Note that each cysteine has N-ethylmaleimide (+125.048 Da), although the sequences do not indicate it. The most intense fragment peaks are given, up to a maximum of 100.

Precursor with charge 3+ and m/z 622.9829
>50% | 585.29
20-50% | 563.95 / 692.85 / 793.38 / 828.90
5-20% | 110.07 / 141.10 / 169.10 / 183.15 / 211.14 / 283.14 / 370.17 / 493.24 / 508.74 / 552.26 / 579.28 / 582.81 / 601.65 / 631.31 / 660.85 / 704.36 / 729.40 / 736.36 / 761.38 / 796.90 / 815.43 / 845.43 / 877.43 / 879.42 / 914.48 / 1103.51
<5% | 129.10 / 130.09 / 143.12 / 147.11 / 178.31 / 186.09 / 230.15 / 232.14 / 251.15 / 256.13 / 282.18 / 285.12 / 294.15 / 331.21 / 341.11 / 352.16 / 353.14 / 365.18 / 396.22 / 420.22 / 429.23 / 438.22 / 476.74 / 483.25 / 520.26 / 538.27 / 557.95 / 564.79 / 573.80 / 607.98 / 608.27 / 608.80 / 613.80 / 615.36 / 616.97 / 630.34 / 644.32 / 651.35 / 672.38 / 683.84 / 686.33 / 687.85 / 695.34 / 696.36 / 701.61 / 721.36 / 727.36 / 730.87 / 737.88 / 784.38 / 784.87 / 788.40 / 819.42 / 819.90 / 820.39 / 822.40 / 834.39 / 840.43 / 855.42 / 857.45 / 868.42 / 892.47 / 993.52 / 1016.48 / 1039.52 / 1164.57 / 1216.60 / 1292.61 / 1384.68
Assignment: LPANSPAISHGTLDQAM[Oxidation]K, near certain
Modified residues: oxidation on M17
Theoretical neutral mass: 1865.9305 Da
Intensity explained: 75%
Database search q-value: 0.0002
Residues the ladder does not order: none
Annotated peaks: 585.29 = y17+++; 828.90 = y16++; 793.38 = y15++; 692.85 = y13++; 877.43 = y17++; 796.90 = y16-CH4SO++; 601.65 = parent-CH4SO+++; 879.42 = y8+; 736.36 = y14++; 761.38 = y15-CH4SO++; 169.10 = PA internal; 141.10 = PA-CO internal; 1103.51 = y10+; 660.85 = y13-CH4SO++; 183.15 = a2+; 110.07 = immonium H; 211.14 = b2+; 845.43 = y17-CH4SO++; 704.36 = y14-CH4SO++; 815.43 = y8-CH4SO+; 552.26 = y10++; 283.14 = PAN internal; 370.17 = PANS internal; 508.74 = y9++; 493.24 = y4+; 129.10 = y1-H2O+; 294.15 = y2+; 687.85 = b14++; 784.38 = y15-H2O++; 147.11 = y1+; 1039.52 = y10-CH4SO+; 651.35 = b7+; 282.18 = b3+; 476.74 = y9-CH4SO++; 573.80 = b12++; 608.27 = y5+; 616.97 = parent-H2O+++; 784.87 = y15-NH3++; 822.40 = y7+; 819.90 = y16-H2O++; 683.84 = y13-H2O++; 1016.48 = y9+; 365.18 = y3+; 727.36 = y14-H2O++; 520.26 = y10-CH4SO++; 820.39 = y16-NH3++; 230.15 = y2-CH4SO+; 868.42 = y17-H2O++; 1384.68 = y13+; 644.32 = y12++; 630.34 = b13++; 186.09 = AN internal; 130.09 = y1-NH3+; 1216.60 = y11+; 483.25 = b5+; 564.79 = b12-H2O++; 396.22 = b4+; 608.80 = y11++; 256.13 = SPA internal

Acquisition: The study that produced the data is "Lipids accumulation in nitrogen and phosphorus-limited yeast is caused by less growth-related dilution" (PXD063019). Species listed for the study: Yarrowia lipolytica and Rhodotorula toruloides. Sample details: strain: IFO0880; material: cells; method: label-free data-dependent acquisition, Orbitrap Fusion Lumos. Protein digestion was performed with trypsin. MS2 fragmentation method: HCD.